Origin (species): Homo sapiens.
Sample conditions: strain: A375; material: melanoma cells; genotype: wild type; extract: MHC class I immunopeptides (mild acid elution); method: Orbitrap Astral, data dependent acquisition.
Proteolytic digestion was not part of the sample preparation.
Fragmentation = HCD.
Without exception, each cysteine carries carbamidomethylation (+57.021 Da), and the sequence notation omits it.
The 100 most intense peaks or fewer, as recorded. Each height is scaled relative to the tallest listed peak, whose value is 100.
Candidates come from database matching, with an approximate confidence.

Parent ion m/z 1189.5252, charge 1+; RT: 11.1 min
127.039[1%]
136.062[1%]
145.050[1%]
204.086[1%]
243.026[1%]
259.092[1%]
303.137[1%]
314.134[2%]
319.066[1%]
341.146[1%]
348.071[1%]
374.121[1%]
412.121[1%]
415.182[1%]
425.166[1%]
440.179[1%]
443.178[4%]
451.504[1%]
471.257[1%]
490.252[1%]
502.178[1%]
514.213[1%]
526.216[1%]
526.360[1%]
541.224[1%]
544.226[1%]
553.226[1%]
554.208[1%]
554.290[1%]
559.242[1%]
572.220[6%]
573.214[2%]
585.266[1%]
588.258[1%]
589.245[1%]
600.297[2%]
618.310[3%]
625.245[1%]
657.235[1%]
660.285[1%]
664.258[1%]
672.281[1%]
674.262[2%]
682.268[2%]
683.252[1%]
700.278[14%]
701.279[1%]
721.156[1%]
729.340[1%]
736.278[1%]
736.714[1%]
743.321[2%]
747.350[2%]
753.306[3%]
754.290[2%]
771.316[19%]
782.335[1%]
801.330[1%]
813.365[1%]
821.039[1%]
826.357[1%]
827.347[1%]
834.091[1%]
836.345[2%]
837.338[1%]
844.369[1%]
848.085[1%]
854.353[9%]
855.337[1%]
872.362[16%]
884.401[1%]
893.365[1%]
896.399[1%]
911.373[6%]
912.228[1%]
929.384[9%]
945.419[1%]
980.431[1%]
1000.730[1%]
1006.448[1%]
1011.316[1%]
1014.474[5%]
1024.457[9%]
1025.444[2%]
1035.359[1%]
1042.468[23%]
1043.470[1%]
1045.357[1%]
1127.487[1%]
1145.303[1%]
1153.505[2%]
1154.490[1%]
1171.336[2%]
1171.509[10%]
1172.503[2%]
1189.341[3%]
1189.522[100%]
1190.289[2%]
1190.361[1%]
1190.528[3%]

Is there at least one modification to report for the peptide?
No.

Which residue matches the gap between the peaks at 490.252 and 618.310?
Gap 128.058: glutamine (Q), residue mass 128.059.

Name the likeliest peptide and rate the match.
PTDEEQATGLE, almost certain

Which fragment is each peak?
490.25 → y5
618.31 → y6
747.35 → y7
314.13 → b3
443.18 → b4
572.22 → b5
700.28 → b6
771.32 → b7
872.36 → b8
929.38 → b9
1042.47 → b10
600.30 → y6-H2O
729.34 → y7-H2O
554.21 → b5-H2O
682.27 → b6-H2O
683.25 → b6-NH3
753.31 → b7-H2O
754.29 → b7-NH3
854.35 → b8-H2O
855.34 → b8-NH3
911.37 → b9-H2O
1024.46 → b10-H2O
1025.44 → b10-NH3
415.18 → a4
544.23 → a5
672.28 → a6
743.32 → a7
844.37 → a8
1014.47 → a10
1171.51 → prec-H2O
1189.52 → prec
259.09 → internal-EE
374.12 → internal-DEE
502.18 → internal-DEEQ
701.28 → b6 M+1
1043.47 → b10 M+1
1172.50 → prec-H2O M+1
1190.53 → prec M+1